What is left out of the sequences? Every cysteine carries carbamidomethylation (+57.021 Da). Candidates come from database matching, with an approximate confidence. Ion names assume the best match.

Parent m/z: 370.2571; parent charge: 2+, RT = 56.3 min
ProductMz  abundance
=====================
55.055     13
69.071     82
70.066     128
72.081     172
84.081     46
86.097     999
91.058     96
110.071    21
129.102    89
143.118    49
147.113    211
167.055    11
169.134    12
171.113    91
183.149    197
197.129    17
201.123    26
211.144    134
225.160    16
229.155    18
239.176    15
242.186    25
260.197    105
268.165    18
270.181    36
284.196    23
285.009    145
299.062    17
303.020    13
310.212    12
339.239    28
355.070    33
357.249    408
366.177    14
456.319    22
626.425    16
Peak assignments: imm. P = 70.066 | imm. V = 72.081 | imm. K-NH3 = 84.081 | imm. L/I = 86.097 | y1-H2O = 129.102 | a2 = 143.118 | y1 = 147.113 | int(VP-CO) = 169.134 | b2 = 171.113 | int(PL-CO) = 183.149 | int(VP) = 197.129 | int(PL) = 211.144 | y2-H2O = 242.186 | y2 = 260.197 | int(GLV) = 270.181 | b3 = 284.196 | int(LVP) = 310.212 | y3-H2O = 339.239 | y3 = 357.249 | y4 = 456.319 | y6 = 626.425
Best hit: IGLVPLK
Match confidence: 0.99
Modifications: none | Formula: C36H66N8O8 | Theoretical neutral mass: 738.5004 Da | Error: -1.0 ppm | Matched intensity: 84% | Bond coverage: 6 of 6 | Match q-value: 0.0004 | Source protein: DNA-directed RNA polymerases I and III subunit RPAC1 (RPC40, P07703) | Protein positions: 101-107 | Precursor neutral mass: 738.500 Da

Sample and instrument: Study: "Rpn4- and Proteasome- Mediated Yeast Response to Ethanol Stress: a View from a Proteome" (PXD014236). The sample was obtained from Saccharomyces cerevisiae. The sample: medium: YPD. Peptides were generated by digestion with trypsin. Instrument: Q Exactive HF.